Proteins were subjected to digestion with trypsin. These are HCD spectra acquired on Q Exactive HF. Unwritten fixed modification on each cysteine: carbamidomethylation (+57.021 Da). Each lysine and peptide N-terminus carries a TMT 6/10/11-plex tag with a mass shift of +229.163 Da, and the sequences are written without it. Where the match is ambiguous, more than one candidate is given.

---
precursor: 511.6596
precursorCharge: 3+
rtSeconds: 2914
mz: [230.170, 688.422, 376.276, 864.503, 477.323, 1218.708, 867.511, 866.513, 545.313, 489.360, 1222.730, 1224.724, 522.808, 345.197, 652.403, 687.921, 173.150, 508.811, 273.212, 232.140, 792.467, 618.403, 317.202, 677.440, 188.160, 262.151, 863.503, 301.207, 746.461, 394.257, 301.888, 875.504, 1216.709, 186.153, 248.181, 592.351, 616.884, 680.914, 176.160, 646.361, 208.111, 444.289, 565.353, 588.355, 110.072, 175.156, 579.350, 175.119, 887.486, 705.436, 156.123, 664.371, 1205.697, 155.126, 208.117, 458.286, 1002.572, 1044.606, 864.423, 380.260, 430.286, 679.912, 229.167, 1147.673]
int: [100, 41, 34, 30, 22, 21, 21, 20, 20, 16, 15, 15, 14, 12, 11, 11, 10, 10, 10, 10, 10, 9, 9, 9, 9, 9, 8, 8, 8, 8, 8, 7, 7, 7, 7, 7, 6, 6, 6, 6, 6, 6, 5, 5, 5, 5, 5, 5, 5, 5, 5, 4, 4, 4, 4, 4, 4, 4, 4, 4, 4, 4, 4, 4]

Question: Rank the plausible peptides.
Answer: AKEQELK 99%

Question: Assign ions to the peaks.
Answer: 230.170: tag ion; 273.212: a1; 301.207: b1; 376.276: y1; 394.257: b3^2+; 458.286: b4^2+; 489.360: y2; 522.808: b5^2+; 579.350: b6^2+; 616.884: y6^2+; 618.403: y3; 746.461: y4; 875.504: y5; 1044.606: b5